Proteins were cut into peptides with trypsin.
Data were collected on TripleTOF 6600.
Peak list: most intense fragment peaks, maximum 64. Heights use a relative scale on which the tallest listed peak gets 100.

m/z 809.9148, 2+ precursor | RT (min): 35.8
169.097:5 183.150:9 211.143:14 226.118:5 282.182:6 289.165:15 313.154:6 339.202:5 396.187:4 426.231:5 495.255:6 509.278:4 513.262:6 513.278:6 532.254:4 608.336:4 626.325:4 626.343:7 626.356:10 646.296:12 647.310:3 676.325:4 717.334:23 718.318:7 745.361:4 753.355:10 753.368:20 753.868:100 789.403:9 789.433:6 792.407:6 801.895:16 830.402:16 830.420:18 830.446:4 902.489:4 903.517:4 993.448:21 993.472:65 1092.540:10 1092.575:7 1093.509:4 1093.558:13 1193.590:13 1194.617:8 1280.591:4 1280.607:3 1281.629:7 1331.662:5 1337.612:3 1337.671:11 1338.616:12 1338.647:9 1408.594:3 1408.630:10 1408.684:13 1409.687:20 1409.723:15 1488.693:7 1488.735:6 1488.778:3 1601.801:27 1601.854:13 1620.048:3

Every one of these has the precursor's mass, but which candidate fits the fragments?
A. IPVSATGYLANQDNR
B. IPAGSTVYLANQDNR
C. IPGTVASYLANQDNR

B; IPAGSTVYLANQDNR.

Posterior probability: 99%
Explained peaks: 993.472 -> y8, 717.334 -> y6, 753.368 -> y14²⁺, 1409.687 -> y13 13C, 830.420 -> y7, 289.165 -> y2, 211.143 -> b2, 1408.684 -> y13, 1193.590 -> y10, 646.296 -> y5, 1337.671 -> y12, 626.356 -> b7, 1092.540 -> y9, 789.403 -> b8, 183.150 -> a2, 1488.693 -> y14-NH3, 282.182 -> b3, 226.118 -> internal PAG, 339.202 -> b4, 426.231 -> b5, 169.097 -> internal PA, 902.489 -> b9, 509.278 -> b6-H2O, 532.254 -> y4, 608.336 -> b7-H2O, 1280.607 -> y11